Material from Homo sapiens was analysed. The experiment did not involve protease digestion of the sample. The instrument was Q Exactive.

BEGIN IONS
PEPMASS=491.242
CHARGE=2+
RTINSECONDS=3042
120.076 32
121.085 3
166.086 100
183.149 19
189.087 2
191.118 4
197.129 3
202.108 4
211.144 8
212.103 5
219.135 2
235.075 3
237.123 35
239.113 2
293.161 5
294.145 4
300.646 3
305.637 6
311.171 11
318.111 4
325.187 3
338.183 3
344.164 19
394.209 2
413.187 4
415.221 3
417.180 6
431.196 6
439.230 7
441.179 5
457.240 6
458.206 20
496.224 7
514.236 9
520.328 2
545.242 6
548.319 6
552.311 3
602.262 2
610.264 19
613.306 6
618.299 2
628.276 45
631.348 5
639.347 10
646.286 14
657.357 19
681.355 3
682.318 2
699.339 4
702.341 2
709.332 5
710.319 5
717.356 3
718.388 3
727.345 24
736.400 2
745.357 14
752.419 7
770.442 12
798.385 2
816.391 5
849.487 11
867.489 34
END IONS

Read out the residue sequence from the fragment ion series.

The uncharged mass of the precursor at m/z 491.242 (2+) is 980.469 Da.

b series (read from the N-terminus; start 1.007, a proton):
b2 212.103: +211.096 = possibly N + P (order not shown)
b3 311.171: +99.068 = V
b4 458.206: +147.035 = M(+15.99)
b5 545.242: +87.036 = S
b6 646.286: +101.044 = T
b7 745.357: +99.071 = V
b8 816.391: +71.034 = A
Going from the last b ion to the whole peptide (MH+ minus water): 147.08 = F

The steps fix (211.096 Da)VM[Oxidation]STVAF, where a mass stands for residues that they leave open.

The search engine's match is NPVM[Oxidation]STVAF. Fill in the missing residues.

211.096: NP, 211.096 by calculation
Whole peptide: calculated 980.464 Da, measured 980.469.

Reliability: 99%
Annotated peaks: {"y1": 166.086, "y2": 237.123, "b2": 212.103, "b3": 311.171, "b4": 458.206, "b5": 545.242, "b6": 646.286, "b7": 745.357, "b8": 816.391, "b3-18": 293.161, "b3-17": 294.145, "b4-64": 394.209, "b4-17": 441.179, "b6-18": 628.276, "b7-64": 681.355, "b7-18": 727.345, "b8-18": 798.385, "a7": 717.356, "ST internal": 189.087, "PV internal": 197.129, "M[Oxidation]S internal": 235.075, "PVM[Oxidation] internal": 344.164, "PVM[Oxidation]S internal": 431.196}
Probably co-isolated: IPISLHTSL, 2+, precursor 490.80. Ions: b2 211.144, y2 219.135, y4 457.240, y6 657.357, y7 770.442, b8 849.487, y8 867.489